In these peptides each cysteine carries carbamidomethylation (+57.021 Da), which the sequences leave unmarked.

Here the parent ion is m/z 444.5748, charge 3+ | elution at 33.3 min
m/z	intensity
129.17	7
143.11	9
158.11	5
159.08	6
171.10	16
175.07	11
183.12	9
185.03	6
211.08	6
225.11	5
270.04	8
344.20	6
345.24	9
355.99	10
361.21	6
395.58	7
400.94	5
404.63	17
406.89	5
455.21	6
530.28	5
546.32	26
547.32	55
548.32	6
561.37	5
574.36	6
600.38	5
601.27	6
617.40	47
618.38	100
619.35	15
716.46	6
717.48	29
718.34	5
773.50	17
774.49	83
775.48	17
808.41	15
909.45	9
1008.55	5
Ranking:
* LPLVTPHTQCR[+10.0083] (confidence 0.90)
Mods: a heavy SILAC label on R11 | Calculated monoisotopic mass: 1330.7055 Da | Error: -2.2 ppm | Matched intensity: 15% | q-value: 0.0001 | Source protein: 26S proteasome regulatory subunit 4 (PSMC1, P62191) | Residues: 49-59 | Organism: Homo sapiens | Precursor neutral mass: 1330.703 Da | Residues whose order the peaks leave open: L1-P2, H7-Q9
Peak assignments: 183.12 is a2, 185.03 is y1, 211.08 is b2, 345.24 is y2, 355.99 is y5++, 404.63 is y6++, 561.37 is y9++, 808.41 is y6, 909.45 is y7, 1008.55 is y8

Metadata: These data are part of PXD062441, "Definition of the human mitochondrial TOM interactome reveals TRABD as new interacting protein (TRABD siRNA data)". The biological material was derived from Homo sapiens. The digestion used trypsin. Spectra from Orbitrap Ascend, fragmentation method HCD. Fragment tolerance: 0.5 m/z.